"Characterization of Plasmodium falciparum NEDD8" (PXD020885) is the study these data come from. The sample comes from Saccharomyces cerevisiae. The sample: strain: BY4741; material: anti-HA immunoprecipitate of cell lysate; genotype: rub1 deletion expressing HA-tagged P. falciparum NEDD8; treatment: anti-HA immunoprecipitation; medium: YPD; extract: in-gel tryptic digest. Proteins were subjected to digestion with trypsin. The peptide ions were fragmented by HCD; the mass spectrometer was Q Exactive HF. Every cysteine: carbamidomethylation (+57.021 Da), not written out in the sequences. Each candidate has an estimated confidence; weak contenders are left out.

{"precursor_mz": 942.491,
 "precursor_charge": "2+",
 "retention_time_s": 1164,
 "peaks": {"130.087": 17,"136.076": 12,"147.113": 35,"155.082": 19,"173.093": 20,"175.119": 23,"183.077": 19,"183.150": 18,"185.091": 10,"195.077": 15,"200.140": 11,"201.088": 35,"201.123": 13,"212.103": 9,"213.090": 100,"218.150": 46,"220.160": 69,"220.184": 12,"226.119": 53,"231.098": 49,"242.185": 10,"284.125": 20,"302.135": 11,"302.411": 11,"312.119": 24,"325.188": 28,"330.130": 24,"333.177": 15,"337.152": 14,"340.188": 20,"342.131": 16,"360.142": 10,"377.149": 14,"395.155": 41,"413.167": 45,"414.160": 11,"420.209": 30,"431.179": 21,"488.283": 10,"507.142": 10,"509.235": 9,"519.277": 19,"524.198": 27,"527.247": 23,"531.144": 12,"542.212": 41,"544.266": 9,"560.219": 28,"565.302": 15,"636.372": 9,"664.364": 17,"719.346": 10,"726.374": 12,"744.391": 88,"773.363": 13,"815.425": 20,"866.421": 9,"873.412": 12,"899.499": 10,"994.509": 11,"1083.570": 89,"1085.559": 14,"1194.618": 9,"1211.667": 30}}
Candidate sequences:
- EAETEIKPIEPQVSDAK	0.99
Modifications: none; Molecular formula: C81H134N20O31; Theoretical neutral mass: 1882.9524 Da; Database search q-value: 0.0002; Protein match: UBP3-associated protein BRE5 (BRE5, P53741); Protein's organism: Saccharomyces cerevisiae; Order not fixed by the main ion series: E1-A2, P8-E10, P11-Q12
Interpreted peaks: y1-NH3 130.087; y1 147.113; a2 173.093; b2-H2O 183.077; y2-H2O 200.140; b2 201.088; y2-NH3 201.123; y2 218.150; internal PQ 226.119; internal ET 231.098; internal IK 242.185; a3 302.135; b3-H2O 312.119; internal PQV 325.188; b3 330.130; y3 333.177; internal PIE 340.188; internal ETE-H2O 342.131; internal ETE 360.142; b4-H2O 413.167; y4 420.209; b4 431.179; y5 519.277; internal PQVSD 527.247; b5-H2O 542.212; b5 560.219; internal PIEPQ 565.302; internal PIEPQV 664.364; y7-H2O 726.374; y7 744.391; b9-NH3 994.509; y10 1083.570; y11 1211.667